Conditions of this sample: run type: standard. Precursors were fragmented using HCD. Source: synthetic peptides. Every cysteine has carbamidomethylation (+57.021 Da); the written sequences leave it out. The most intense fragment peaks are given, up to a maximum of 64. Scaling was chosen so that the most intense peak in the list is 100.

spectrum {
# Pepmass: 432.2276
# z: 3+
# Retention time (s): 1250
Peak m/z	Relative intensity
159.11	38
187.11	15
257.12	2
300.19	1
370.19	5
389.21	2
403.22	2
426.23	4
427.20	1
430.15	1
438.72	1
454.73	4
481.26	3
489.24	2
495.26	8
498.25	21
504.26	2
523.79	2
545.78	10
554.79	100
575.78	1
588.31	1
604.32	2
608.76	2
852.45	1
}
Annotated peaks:
- y2 +HT, 257.12
- y6^2+, 389.21
- y7^2+ +M, 454.73
- y8^2+ +S, 498.25
- y9^2+ +L, 554.79
- y9^3+, 370.19
- y10^2+ +V, 604.32
- y10^3+, 403.22
- b2 +SV, 187.11
- b3 +L, 300.19
- b10^2+, 588.31
- y8-H2O^2+, 489.24
- y9-H2O^2+, 545.78
- a2, 159.11
- precursor-H2O^3+, 426.23
ID: SVLSMHRNIHT, almost certain
Elemental formula: C54H91N19O16S | Explained intensity: 90% | Precursor neutral mass: 1293.661 Da